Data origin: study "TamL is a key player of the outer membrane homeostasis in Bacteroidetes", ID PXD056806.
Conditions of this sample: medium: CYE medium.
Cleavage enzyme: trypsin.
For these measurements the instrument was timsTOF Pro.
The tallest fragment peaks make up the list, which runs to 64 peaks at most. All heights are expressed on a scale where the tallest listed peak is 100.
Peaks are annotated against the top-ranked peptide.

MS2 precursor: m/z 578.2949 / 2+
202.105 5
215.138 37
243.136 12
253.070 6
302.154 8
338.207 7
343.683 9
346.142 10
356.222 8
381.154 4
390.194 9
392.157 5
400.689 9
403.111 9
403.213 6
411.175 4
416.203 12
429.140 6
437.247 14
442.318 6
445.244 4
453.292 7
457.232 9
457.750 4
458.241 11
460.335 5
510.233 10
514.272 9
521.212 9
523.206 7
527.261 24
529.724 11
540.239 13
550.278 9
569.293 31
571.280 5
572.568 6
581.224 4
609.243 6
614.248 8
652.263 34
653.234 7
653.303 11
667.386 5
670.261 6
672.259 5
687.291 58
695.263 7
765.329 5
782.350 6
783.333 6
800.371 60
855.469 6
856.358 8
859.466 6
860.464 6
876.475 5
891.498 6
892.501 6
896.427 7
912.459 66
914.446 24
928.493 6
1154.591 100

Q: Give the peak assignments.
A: 390.194 y3 +ENK, 527.261 y4 +H, 687.291 y5 +C[+57.0215], 800.371 y6 +L, 400.689 y6(2+), 457.232 y7(2+) +I, 243.136 b2 +EI, 356.222 b3 +I, 510.233 y4-NH3, 670.261 y5-NH3, 782.350 y6-H2O, 783.333 y6-NH3, 896.427 y7-NH3, 338.207 b3-H2O, 215.138 a2, 569.293 precursor-H2O(2+), 381.154 internal-HEN

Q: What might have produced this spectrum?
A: EIILC[+57.0215]HENK (firm, 99%)

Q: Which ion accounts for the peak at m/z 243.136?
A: The peak at m/z 243.136 is the ion b2, which here means the first 2 residues (EI), charge 1+.

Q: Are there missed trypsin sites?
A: There are none.

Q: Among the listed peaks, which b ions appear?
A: b2 and b3.

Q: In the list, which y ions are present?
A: y3, y4, y5, y6 and y7.